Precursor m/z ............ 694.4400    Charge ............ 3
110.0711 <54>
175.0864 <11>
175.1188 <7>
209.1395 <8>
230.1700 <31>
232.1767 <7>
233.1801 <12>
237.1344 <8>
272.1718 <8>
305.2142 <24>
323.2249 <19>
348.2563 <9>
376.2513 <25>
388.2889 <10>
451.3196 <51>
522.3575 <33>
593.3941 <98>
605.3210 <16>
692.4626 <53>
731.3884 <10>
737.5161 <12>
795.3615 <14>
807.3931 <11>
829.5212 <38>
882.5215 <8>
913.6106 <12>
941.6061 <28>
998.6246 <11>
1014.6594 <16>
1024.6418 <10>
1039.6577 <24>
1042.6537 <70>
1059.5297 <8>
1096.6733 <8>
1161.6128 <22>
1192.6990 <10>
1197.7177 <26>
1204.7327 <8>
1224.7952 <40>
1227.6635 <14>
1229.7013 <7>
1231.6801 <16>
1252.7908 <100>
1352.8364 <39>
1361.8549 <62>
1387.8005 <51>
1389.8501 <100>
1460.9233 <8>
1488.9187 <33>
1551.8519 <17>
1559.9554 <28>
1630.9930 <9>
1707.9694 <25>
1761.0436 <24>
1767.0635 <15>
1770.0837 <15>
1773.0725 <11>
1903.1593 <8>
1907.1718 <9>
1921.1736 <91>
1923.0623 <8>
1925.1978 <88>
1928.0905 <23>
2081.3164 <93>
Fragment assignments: [(451.3196, "y1 +K(+304.21)"), (522.3575, "y2 +A"), (593.3941, "y3 +A"), (692.4626, "y4 +V"), (829.5212, "y5 +H"), (1039.6577, "y7 +PL"), (737.5161, "b1 +(+304.21)-K(+304.21)"), (941.6061, "b3 +GF"), (1042.6537, "b4 +T"), (1252.7908, "b6 +PL"), (1389.8501, "b7 +H"), (1488.9187, "b8 +V"), (1559.9554, "b9 +A"), (1630.9930, "b10 +A"), (1024.6418, "b4-H2O"), (913.6106, "a3"), (1014.6594, "a4"), (1224.7952, "a6"), (1361.8549, "a7"), (1460.9233, "a8"), (2081.3164, "precursor"), (209.1395, "internal HV-CO"), (237.1344, "internal HV"), (110.0711, "imm(H)"), (305.2142, "intact tag")]
Proposed peptide: (+304.21)-K(+304.21)GFTPLHVAAK(+304.21) - 99%
Molecular formula: C79[13C]21H164N18[15N]6O22
Matched intensity: 57%
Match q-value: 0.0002
Precursor neutral mass: 2080.298 Da
Residues whose order the peaks leave open: G2-F3, P5-L6

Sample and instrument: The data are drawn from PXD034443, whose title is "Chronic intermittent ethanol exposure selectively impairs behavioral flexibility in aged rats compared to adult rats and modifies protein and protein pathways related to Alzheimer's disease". This sample is of Rattus norvegicus origin. Experimental condition: material: hippocampus; time: young adult (8 weeks old at start); tmt mix: ethanol gavage and water gavage rats; fraction: 24. Digestion protease: trypsin. MS/MS acquired on Q Exactive HF.